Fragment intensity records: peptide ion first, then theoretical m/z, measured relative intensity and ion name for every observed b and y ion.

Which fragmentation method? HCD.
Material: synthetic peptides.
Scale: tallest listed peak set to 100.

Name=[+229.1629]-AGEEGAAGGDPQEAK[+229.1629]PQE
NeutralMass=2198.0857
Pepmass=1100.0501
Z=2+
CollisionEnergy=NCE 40
m/z|Height|Ion
276.119|4|y2
301.207|29|b1
358.229|15|b2
373.172|16|y3
487.271|38|b3
616.314|37|b4
673.335|36|b5
730.430|18|y4
744.373|40|b6
801.467|12|y5
815.410|27|b7
872.431|11|b8
913.968|6|b15++
929.453|11|b9
1044.479|100|b10
1141.532|2|b11
1155.621|16|y8
1269.591|5|b12
1398.633|5|b13
1469.671|3|b14

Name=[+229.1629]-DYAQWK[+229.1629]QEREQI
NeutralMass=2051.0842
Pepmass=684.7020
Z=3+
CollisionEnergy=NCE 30
m/z|Height|Ion
345.197|67|b1
545.304|33|y4
625.850|100|b6++
673.375|33|y8++
689.880|67|b7++
707.356|33|b4
754.401|67|b8++
854.454|67|y11++

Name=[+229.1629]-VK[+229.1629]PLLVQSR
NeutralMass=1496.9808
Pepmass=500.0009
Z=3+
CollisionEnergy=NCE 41
m/z|Height|Ion
175.119|100|y1
262.151|8|y2
329.239|37|b1
343.752|35|b2++
390.210|11|y3
448.820|82|b4++
489.278|17|y4
505.362|88|b5++
554.897|24|b6++
585.382|33|y8++
602.362|18|y5
618.926|5|b7++
715.446|12|y6
812.499|77|y7
896.633|5|b4
1169.757|6|y8

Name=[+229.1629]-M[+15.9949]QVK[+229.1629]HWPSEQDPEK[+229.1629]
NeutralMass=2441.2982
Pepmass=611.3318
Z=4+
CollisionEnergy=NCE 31
m/z|Height|Ion
301.689|38|y3++
359.203|6|y4++
366.888|12|b5+++
376.276|19|y1
428.914|12|b6+++
505.318|19|y2
533.290|12|b9+++
549.828|31|b5++
575.976|12|b10+++
579.796|12|y8++
602.371|100|y3
614.319|69|b11+++
642.868|38|b6++
717.398|25|y4
799.432|12|b9++
845.457|6|y5
920.974|25|b11++
1158.584|12|y8

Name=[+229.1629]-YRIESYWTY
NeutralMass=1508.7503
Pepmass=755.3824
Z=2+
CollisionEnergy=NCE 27
m/z|Height|Ion
182.081|10|y1
283.129|28|y2
393.234|1|b1
396.234|10|b4++
439.750|5|b5++
469.208|5|y3
521.282|16|b6++
549.335|2|b2
614.322|60|b7++
662.419|2|b3
664.845|100|b8++
791.461|7|b4
878.493|4|b5
1041.557|30|b6
1117.531|2|y8
1227.636|36|b7
1328.684|6|b8

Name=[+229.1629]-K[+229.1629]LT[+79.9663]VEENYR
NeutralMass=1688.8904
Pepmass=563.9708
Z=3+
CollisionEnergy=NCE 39
m/z|Height|Ion
175.119|84|y1
294.218|100|b1++
338.182|18|y2
350.760|56|b2++
441.267|2|b3++
452.225|42|y3
555.322|6|b5++
581.268|32|y4
587.428|8|b1
676.865|6|b7++
700.512|2|b2
809.379|31|y6

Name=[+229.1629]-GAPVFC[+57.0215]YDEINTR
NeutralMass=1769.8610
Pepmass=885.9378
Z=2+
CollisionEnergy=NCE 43
m/z|Height|Ion
175.119|44|y1
276.167|15|y2
287.192|100|b1
358.229|89|b2
374.185|1|y6++
390.210|14|y3
455.282|16|b3
503.294|31|y4
554.350|58|b4
632.336|66|y5
701.418|29|b5
747.363|7|y6
861.449|11|b6
910.427|8|y7
1070.457|7|y8
1139.539|13|b8
1217.526|9|y9
1268.582|5|b9
1316.594|3|y10
1413.647|9|y11
1484.684|2|y12
1596.757|1|b12

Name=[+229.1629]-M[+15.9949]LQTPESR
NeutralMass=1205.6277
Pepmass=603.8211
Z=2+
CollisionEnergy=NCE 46
m/z|Height|Ion
175.119|56|y1
262.151|100|y2
377.206|10|b1
391.194|1|y3
488.246|45|y4
490.290|5|b2
589.294|10|y5
618.348|5|b3
717.353|12|y6
719.396|3|b4
830.437|17|y7

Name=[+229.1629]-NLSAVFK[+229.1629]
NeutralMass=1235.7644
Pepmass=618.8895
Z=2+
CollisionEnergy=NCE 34
m/z|Height|Ion
344.213|100|b1
376.276|59|y1
457.297|65|b2
523.344|71|y2
544.329|42|b3
615.366|46|b4
622.413|33|y3
693.450|29|y4
714.435|41|b5
780.482|51|y5
861.503|15|b6
893.566|22|y6

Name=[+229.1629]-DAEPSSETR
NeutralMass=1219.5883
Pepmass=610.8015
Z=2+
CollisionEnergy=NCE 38
m/z|Height|Ion
175.119|40|y1
276.167|100|y2
345.197|35|b1
416.234|25|b2
545.277|86|b3
676.326|58|y6
729.362|11|b5
816.394|12|b6
876.406|40|y8
945.436|31|b7
1046.484|9|b8

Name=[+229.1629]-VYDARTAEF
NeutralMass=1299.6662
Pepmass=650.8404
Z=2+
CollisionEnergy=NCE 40
m/z|Height|Ion
166.086|15|y1
295.129|3|y2
329.239|40|b1
417.737|16|b5++
468.261|5|b6++
492.302|16|b2
503.780|2|b7++
568.301|7|b8++
607.329|98|b3
623.315|3|y5
678.366|19|b4
694.352|100|y6
809.379|4|y7
972.442|11|y8

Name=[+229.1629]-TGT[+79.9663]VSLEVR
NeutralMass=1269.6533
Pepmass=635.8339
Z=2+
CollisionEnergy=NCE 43
m/z|Height|Ion
175.119|72|y1
274.187|100|y2
331.218|14|b1
388.239|10|b2
403.230|5|y3
516.314|5|y4
603.346|10|y5
702.414|10|y6

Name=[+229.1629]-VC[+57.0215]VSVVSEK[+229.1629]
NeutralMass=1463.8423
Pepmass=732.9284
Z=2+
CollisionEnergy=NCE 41
m/z|Height|Ion
329.239|76|b1
376.276|61|y1
489.269|100|b2
505.318|22|y2
588.338|44|b3
592.350|61|y3
675.370|94|b4
691.419|35|y4
774.438|46|b5
790.487|13|y5
873.507|24|b6
877.519|26|y6
960.539|9|b7
976.588|7|y7
1089.581|3|b8
1136.618|13|y8